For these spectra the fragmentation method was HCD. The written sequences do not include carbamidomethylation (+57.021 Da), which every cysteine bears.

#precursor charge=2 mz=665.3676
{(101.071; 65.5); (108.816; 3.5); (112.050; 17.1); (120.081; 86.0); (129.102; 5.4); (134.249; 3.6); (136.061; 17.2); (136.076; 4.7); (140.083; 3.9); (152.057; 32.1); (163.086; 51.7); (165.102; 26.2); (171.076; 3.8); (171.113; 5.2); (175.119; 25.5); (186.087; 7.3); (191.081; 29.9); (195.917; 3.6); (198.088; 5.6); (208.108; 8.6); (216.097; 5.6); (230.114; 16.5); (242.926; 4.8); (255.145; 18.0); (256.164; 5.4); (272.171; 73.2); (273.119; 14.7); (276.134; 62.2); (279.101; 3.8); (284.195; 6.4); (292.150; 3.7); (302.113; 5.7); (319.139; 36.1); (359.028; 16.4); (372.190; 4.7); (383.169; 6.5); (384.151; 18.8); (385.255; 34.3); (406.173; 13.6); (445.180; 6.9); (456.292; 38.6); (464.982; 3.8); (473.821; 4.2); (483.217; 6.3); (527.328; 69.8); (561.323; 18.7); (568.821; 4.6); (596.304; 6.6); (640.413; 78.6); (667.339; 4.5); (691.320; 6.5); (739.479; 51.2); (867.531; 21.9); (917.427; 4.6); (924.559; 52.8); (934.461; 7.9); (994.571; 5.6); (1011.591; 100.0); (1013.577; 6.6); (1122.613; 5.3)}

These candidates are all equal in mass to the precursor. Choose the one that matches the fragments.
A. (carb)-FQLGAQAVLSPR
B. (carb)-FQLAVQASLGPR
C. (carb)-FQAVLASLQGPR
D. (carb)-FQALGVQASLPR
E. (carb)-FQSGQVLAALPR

Option E.

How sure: confident, 99%
Matched peaks: 101.071: immonium Q | 120.081: immonium F | 163.086: a1 | 175.119: y1 | 186.087: internal GQ | 191.081: b1 | 198.088: internal QS-H2O | 216.097: internal QS | 255.145: y2-NH3 | 256.164: internal LAA | 272.171: y2 | 273.119: internal QSG | 284.195: internal VLA | 302.113: b2-NH3 | 319.139: b2 | 385.255: y3 | 406.173: b3 | 445.180: b4-H2O | 456.292: y4 | 527.328: y5 | 561.323: y11-H2O 2+ | 640.413: y6 | 739.479: y7 | 867.531: y8 | 924.559: y9 | 994.571: y10-NH3 | 1011.591: y10